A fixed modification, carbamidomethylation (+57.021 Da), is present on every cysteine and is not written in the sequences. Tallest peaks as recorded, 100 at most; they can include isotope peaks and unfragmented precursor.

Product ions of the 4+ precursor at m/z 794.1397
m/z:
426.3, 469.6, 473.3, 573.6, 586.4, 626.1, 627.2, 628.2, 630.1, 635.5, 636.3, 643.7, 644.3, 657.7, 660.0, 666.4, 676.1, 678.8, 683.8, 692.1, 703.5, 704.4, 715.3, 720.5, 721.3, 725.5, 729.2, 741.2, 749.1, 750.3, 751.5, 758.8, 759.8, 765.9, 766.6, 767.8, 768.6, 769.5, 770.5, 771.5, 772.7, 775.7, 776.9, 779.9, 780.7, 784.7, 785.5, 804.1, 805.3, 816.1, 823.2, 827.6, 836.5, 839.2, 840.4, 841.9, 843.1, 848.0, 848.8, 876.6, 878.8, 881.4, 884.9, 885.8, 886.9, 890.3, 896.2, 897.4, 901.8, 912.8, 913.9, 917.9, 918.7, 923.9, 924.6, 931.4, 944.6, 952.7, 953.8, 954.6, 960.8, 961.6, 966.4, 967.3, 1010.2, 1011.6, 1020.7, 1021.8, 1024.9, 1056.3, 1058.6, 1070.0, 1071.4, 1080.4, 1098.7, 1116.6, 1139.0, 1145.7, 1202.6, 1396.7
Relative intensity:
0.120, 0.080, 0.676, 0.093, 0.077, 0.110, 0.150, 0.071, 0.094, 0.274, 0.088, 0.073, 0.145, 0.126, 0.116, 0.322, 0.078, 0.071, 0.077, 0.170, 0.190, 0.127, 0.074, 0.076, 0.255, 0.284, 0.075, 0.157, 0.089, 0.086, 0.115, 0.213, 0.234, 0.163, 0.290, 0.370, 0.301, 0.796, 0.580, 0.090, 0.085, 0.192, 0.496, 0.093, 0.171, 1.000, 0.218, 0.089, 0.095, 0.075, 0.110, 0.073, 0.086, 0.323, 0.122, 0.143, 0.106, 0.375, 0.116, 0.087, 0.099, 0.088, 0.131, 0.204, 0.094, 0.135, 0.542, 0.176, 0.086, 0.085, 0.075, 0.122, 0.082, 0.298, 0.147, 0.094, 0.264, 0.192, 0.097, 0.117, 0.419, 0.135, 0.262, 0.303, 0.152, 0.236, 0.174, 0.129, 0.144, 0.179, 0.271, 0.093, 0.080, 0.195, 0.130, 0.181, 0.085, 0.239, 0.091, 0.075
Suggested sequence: IYQNIQDGSLDLDAAESGVQHKPSAPQGGR + a sodium ion in place of a proton (+21.982 Da) (site open)
Estimated confidence: 90%
Measured neutral mass: 3172.530 Da
Explained peaks:
  660.0 y13++
  703.5 y14++
  767.8 y15++
  769.5 y8
  839.2 y17++
  884.9 b16++
  896.2 y18++
  1139.0 y23++ or b21++

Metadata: Origin (species): Mus musculus. Recorded for this sample: run type: fraction series; material: brain; extract: whole proteome, in-gel tryptic digest; fraction: 11. Protease for the digest: trypsin. Fragmentation: CID; instrument: LTQ Orbitrap. Fragments were measured at unit resolution, so match them within 0.5 m/z.